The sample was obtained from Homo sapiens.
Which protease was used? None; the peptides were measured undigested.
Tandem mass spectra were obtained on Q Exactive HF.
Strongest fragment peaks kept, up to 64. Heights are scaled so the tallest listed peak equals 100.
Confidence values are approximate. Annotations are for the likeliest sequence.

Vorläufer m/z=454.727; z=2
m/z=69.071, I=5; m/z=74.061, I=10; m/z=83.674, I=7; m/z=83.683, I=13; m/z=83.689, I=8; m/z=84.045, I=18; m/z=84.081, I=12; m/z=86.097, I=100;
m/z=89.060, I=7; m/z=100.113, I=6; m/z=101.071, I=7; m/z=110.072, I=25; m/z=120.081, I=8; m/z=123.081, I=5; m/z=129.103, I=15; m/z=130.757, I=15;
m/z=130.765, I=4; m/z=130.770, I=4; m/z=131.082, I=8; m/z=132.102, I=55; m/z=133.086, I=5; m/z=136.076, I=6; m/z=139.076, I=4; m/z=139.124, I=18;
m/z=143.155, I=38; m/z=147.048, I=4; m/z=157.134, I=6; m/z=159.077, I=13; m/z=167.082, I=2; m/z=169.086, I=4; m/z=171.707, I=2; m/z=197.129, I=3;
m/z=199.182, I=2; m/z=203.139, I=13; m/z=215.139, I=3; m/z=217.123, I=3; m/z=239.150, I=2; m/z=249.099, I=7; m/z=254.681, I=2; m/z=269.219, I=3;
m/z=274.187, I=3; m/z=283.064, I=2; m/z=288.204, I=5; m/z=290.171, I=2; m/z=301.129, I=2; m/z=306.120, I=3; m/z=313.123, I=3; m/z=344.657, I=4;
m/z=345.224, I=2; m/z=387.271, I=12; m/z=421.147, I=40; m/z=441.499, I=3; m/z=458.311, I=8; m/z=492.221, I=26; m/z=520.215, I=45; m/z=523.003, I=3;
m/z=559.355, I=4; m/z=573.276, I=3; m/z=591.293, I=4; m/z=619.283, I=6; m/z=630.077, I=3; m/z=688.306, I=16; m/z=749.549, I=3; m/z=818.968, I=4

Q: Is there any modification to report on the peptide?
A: Yes. Modification entry: cyclisation to pyroglutamate on the N-terminus.

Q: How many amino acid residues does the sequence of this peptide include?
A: Residues: 9.

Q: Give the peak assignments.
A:
86.097	imm. L/I
132.102	y1
520.215	b5
421.147	b4
492.221	a5
110.072	imm. H
84.045	a1
688.306	b7-18
203.139	y2
159.077	int(SA)
131.082	int(SA-28)
249.099	b2
101.071	imm. Q
619.283	b6
344.657	b7-18^2
591.293	a6
306.120	b3
290.171	y3

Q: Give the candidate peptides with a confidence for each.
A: [Gln->pyro-Glu]-QHGDVVSAI
Estimated confidence: 99%

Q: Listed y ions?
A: y1, y2 and y3.

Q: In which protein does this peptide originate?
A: Na(+)/H(+) exchange regulatory cofactor NHE-RF1 (NHERF1, O14745), residues 211 to 219.

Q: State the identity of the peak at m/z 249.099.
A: The ion b2 accounts for m/z 249.099: the first 2 residues (QH), charge 1+.

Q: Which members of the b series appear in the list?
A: b2, b3, b4, b5 and b6.